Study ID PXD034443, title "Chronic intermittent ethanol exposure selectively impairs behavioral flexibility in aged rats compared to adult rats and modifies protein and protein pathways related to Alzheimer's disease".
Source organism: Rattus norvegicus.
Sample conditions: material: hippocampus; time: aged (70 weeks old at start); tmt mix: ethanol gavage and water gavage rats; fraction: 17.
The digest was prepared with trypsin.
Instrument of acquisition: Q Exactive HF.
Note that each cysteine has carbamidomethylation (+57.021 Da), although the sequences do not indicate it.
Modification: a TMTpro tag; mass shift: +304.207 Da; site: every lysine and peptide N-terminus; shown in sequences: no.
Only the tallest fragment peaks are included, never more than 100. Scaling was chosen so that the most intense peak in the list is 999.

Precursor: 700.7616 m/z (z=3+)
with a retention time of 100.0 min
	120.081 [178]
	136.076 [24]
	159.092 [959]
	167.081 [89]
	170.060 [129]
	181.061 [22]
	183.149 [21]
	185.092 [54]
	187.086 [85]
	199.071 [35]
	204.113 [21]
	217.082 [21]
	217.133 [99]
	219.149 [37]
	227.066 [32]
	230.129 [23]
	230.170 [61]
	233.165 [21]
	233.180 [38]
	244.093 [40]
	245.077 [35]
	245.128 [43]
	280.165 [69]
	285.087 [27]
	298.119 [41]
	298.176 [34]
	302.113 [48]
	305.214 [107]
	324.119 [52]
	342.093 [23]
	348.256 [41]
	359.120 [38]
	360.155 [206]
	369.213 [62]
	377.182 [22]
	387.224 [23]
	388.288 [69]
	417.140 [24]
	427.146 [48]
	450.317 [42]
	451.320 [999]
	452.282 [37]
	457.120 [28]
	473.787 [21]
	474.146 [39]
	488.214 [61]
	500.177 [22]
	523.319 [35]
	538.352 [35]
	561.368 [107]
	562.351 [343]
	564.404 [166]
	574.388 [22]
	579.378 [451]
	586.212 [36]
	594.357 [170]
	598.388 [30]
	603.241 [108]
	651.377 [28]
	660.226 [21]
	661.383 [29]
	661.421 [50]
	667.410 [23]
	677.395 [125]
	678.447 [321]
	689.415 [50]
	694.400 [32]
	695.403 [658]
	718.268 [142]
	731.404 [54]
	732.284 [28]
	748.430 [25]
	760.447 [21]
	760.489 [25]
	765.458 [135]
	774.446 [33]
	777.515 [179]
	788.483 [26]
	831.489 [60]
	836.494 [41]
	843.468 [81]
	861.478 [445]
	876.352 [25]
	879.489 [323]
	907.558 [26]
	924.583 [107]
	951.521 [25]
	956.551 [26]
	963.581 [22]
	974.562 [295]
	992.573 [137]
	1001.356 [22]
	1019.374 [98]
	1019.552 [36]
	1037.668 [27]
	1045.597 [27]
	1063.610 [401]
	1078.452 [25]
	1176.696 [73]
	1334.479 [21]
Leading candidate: FAATPSLALFVNLK 99%
PTMs: only the fixed ones; Elemental formula: C88[13C]14H164N18[15N]4O24; Explained intensity: 52%; Neutral mass: 2099.263 Da; Residues whose order the peaks leave open: P5-S6
Fragment annotation: y1 = 451.320, y2 = 564.404, y3 = 678.447, y4 = 777.515, y5 = 924.583, y6 = 1037.668, b1 = 452.282, b2 = 523.319, b3 = 594.357, b4 = 695.403, b6 = 879.489, b7 = 992.573, b8 = 1063.610, b9 = 1176.696, y3-17 = 661.421, y4-17 = 760.489, y5-17 = 907.558, b4-18 = 677.395, b5-18 = 774.446, b6-18 = 861.478, b7-18 = 974.562, b8-18 = 1045.597, a4 = 667.410, int PS-18 = 167.081, int PS = 185.092, int PSL-18 = 280.165, int PSL = 298.176, int PSLA = 369.213, immonium F = 120.081, whole tag = 305.214